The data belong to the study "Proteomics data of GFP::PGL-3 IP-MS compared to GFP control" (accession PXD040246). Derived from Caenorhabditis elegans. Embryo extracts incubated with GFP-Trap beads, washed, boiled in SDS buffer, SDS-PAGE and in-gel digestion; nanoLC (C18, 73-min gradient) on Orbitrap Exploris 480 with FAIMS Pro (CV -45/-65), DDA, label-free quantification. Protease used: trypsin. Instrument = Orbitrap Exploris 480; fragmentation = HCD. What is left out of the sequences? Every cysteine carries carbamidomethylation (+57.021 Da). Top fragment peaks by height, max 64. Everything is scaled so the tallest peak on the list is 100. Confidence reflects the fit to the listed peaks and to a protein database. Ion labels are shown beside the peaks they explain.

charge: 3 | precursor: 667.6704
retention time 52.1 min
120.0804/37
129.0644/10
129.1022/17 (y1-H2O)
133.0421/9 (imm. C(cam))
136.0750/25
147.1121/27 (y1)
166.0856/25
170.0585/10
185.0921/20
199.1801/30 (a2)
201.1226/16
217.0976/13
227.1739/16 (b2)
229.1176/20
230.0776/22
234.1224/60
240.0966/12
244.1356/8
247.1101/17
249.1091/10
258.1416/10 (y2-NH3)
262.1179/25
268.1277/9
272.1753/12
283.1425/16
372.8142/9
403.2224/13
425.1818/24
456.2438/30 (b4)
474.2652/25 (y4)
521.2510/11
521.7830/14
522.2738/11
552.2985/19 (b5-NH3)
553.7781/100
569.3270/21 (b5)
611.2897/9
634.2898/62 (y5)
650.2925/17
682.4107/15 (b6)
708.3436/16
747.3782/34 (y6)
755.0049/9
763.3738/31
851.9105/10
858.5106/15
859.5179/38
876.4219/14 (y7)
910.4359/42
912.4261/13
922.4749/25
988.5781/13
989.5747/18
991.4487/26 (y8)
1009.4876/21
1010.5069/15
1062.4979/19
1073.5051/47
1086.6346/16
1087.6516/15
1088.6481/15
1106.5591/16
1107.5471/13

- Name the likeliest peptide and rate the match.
  LIDNILEQADELCAQQK, near certain